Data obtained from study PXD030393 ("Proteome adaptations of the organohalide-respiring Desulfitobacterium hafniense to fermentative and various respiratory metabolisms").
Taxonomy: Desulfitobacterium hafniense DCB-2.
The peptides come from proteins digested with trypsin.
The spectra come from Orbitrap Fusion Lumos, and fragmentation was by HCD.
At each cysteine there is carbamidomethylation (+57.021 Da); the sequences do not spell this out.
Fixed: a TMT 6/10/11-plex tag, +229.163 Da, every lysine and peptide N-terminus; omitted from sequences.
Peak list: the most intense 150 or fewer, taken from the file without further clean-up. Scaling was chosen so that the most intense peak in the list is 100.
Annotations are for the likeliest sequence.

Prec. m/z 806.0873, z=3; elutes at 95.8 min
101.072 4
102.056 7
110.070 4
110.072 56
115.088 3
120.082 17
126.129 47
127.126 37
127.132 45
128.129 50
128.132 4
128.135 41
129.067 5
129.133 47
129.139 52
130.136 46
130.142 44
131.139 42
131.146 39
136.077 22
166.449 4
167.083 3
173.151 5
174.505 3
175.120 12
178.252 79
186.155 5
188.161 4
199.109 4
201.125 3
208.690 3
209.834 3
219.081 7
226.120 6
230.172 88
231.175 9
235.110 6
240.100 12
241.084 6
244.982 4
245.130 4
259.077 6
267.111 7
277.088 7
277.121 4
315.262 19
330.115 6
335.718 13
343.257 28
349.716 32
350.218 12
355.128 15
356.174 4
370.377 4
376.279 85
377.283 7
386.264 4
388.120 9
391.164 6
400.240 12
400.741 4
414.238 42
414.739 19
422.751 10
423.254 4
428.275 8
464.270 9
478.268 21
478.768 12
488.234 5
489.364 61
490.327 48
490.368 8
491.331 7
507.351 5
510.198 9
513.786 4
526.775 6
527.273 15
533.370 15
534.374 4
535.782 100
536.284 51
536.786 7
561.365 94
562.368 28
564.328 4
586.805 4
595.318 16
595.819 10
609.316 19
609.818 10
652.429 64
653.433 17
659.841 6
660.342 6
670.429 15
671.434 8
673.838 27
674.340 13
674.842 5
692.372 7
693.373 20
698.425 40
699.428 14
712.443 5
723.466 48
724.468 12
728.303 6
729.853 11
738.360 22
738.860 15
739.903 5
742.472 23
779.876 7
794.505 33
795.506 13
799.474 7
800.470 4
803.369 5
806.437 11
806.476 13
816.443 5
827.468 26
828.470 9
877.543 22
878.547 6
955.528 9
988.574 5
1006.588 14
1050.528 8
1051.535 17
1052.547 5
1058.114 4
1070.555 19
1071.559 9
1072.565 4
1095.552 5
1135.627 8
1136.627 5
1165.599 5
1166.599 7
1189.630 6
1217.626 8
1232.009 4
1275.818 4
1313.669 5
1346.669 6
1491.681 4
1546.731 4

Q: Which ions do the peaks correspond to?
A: 101.072 Imm-Q, 102.056 Imm-E, 110.072 Imm-H, 120.082 Imm-F, 126.129 reporter ion, 127.126 reporter ion, 127.132 reporter ion, 128.129 reporter ion, 128.132 reporter ion, 128.135 reporter ion, 129.133 reporter ion, 129.139 reporter ion, 130.136 reporter ion, 130.142 reporter ion, 131.139 reporter ion, 131.146 reporter ion, 136.077 Imm-Y, 219.081 int(M(ox)A), 230.172 whole tag, 231.175 whole tag 13C, 235.110 int(AY), 259.077 int(EM(ox)-H2O), 267.111 int(HE), 277.088 int(EM(ox)), 277.121 int(FE), 315.262 a1, 343.257 b1, 349.716 b4 2+, 350.218 b4 2+ 13C, 356.174 int(FAH), 376.279 y1, 377.283 y1 13C, 391.164 int(QDF), 414.238 b5 2+, 414.739 b5 2+ 13C, 478.268 b6 2+, 478.768 b6 2+ 13C, 489.364 y2, 490.327 b2, 490.368 y2 13C, 491.331 b2 13C, 510.198 int(HEQD), 526.775 b7-H2O 2+, 527.273 b7-NH3 2+, 533.370 a3, 534.374 a3 13C, 535.782 b7 2+, 536.284 b7 2+ 13C, 536.786 b7 2+ 13C2, 561.365 b3, 562.368 b3 13C, 609.316 b8 2+, 609.818 b8 2+ 13C, 652.429 y3, 653.433 y3 13C, 670.429 a4, 671.434 a4 13C, 673.838 b9 2+, 674.340 b9 2+ 13C, 674.842 b9 2+ 13C2, 698.425 b4, 699.428 b4 13C, 723.466 y4, 724.468 y4 13C, 729.853 b10-NH3 2+, 738.360 b10 2+, 738.860 b10 2+ 13C, 794.505 y5, 795.506 y5 13C, 799.474 a5, 803.369 b11-NH3 2+, 827.468 b5, 828.470 b5 13C, 877.543 y6-CH4SO, 878.547 y6-CH4SO 13C, 955.528 b6, 1006.588 y7-CH4SO, 1070.555 b7, 1071.559 b7 13C, 1072.565 b7 13C2, 1135.627 y8-CH4SO, 1136.627 y8-CH4SO 13C, 1189.630 a8, 1217.626 b8, 1346.669 b9

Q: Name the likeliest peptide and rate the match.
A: IFAHEQDFEEM(ox)AAYLK (confidence 0.99)

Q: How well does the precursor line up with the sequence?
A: The theoretical value, m/z 806.0802, yields a relative error of +8.9 ppm.

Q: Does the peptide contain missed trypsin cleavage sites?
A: No site was missed.